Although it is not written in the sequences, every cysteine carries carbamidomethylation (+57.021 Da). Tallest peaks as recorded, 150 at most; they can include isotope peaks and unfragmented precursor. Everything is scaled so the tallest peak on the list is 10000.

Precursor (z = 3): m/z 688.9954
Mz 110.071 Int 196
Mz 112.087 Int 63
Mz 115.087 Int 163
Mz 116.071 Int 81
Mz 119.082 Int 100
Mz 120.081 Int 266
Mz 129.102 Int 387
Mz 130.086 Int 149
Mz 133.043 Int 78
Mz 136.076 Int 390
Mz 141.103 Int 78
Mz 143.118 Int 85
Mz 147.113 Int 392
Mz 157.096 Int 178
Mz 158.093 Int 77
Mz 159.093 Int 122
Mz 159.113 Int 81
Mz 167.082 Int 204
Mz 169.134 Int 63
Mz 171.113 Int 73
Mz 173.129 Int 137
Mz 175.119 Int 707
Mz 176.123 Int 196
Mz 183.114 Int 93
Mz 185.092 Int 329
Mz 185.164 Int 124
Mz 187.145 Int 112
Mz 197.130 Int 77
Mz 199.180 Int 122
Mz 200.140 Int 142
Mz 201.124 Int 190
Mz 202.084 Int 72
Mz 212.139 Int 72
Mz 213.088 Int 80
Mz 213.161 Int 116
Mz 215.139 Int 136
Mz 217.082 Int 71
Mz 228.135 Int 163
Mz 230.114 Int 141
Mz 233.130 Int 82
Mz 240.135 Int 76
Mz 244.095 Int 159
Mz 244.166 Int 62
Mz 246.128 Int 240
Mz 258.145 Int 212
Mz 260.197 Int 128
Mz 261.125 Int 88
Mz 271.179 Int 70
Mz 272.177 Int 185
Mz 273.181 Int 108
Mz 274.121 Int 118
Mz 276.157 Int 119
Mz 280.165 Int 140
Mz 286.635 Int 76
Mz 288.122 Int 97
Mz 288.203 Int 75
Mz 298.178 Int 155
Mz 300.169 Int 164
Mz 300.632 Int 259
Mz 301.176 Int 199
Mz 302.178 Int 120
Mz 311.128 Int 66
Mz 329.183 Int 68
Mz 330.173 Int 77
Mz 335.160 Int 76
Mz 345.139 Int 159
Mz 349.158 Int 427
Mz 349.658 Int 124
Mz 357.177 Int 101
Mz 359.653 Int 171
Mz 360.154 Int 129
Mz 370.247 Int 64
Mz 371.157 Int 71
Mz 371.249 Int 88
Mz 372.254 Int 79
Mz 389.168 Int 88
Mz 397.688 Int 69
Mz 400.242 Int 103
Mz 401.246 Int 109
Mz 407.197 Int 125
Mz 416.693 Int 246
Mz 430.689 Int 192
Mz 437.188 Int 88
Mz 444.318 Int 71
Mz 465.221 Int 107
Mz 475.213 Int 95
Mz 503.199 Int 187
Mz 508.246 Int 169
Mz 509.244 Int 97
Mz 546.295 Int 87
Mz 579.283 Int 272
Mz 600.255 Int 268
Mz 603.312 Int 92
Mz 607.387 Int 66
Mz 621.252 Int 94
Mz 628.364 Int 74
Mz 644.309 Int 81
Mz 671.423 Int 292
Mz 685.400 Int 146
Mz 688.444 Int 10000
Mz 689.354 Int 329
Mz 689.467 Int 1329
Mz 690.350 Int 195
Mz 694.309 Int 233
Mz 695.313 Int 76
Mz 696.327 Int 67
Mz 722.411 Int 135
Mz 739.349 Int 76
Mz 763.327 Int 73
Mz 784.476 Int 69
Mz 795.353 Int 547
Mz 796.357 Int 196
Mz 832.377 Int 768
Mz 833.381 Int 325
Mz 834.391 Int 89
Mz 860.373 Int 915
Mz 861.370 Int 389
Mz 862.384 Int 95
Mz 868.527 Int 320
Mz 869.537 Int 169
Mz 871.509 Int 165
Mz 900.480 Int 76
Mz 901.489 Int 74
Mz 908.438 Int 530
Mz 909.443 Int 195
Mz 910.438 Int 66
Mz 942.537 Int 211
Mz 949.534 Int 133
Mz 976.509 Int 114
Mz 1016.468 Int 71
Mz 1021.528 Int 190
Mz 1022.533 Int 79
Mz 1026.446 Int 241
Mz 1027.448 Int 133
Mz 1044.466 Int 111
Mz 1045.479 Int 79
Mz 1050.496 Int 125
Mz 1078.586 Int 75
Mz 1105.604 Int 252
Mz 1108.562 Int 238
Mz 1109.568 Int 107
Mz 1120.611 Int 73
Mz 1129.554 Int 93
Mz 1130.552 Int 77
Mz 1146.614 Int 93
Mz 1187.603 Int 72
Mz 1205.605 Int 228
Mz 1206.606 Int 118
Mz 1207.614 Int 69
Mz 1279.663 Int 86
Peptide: GCREPPYPSILTDATMEK
Probability correct: 99%
Formula: C88H141N23O30S2
Monoisotopic mass: 2063.9656 Da
Precursor error: -0.6 ppm
Bonds covered: 14 of 17
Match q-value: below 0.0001
Protein: Pleckstrin homology domain-containing family M member 2 (PLEKHM2, Q8IWE5)
Protein positions: 705-722
Species: Homo sapiens
Assigned peaks: 112.087 -> imm(R-NH3); 129.102 -> y1-H2O; 130.086 -> y1-NH3; 133.043 -> imm(C(cam)); 136.076 -> imm(Y); 147.113 -> y1; 258.145 -> y2-H2O; 276.157 -> y2; 280.165 -> internal PSI-H2O; 288.122 -> internal TDA; 298.178 -> internal PSI; 300.632 -> b5^2; 349.158 -> b6^2; 349.658 -> b6^2 13C; 389.168 -> y7-H2O^2; 407.197 -> y3; 430.689 -> b7^2; 503.199 -> b4; 508.246 -> y4; 509.244 -> y4 13C; 579.283 -> y5; 600.255 -> b5; 603.312 -> y11^2; 694.309 -> y6; 695.313 -> y6 13C; 795.353 -> y7; 796.357 -> y7 13C; 832.377 -> a7; 833.381 -> a7 13C; 834.391 -> a7 13C2; 860.373 -> b7; 861.370 -> b7 13C; 908.438 -> y8; 909.443 -> y8 13C; 910.438 -> y8 13C2; 1016.468 -> a9; 1021.528 -> y9; 1022.533 -> y9 13C; 1026.446 -> b9-H2O; 1027.448 -> b9-H2O 13C; 1044.466 -> b9; 1045.479 -> b9 13C; 1108.562 -> y10; 1109.568 -> y10 13C; 1187.603 -> y11-H2O; 1205.605 -> y11; 1206.606 -> y11 13C; 1207.614 -> y11 13C2
Likely also present: CLYASVLTAQPR (2+, m/z 689.86): 175.119 -> y1; 274.121 -> b2; 437.188 -> b3; 685.400 -> y6; 942.537 -> y9; 1105.604 -> y10

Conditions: The specimen is from Homo sapiens. Sample conditions: strain: U2OS; material: cells; genotype: TMEM55B wild type-GFP expression (adenovirus); treatment: sodium arsenite; dose: 300 µM; time: 2 h; extract: GFP pull-down, gel band, chymotrypsin digest. Measured on Orbitrap Fusion Lumos (HCD).